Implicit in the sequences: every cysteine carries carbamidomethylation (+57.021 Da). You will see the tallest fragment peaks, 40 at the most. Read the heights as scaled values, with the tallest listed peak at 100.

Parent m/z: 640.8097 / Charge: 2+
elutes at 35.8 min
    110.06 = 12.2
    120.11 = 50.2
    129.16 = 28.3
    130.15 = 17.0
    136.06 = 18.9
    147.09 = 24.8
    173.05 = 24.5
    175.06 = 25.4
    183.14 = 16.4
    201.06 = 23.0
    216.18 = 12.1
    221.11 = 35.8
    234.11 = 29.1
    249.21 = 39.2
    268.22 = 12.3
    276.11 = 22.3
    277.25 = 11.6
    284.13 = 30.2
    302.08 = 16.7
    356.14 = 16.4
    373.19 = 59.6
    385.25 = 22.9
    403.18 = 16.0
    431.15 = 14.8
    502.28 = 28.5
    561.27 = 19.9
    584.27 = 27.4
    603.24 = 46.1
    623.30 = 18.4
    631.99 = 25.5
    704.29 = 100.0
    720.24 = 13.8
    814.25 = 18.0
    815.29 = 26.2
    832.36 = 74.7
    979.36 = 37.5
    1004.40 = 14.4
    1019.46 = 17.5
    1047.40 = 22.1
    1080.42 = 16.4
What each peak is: 175.06 is y1; 276.11 is y2; 373.19 is y3; 502.28 is y4; 603.24 is y5; 704.29 is y6; 832.36 is y7; 979.36 is y8; 1080.42 is y9; 201.06 is b2; 302.08 is b3; 356.14 is y3-NH3; 814.25 is y7-H2O; 815.29 is y7-NH3; 183.14 is b2-H2O; 284.13 is b3-H2O; 431.15 is b4-H2O; 173.05 is a2; 631.99 is prec-H2O²⁺; 120.11 is Imm-F
Proposed peptides:
#1 EATFQTTEPTR, 99%
Molecular formula: C54H85N15O21
Theoretical neutral mass: 1279.6044 Da
Matched intensity: 62%
Bonds covered: 9 of 10
Measured neutral mass: 1279.605 Da
Stretches of unproven order: E1-A2

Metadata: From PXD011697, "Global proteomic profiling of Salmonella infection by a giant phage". Sampled organism(s): Salmonella phage SPN3US. Protease for the digest: trypsin. Acquisition was done on Orbitrap Fusion Lumos. Fragment m/z values are accurate only to about 0.5.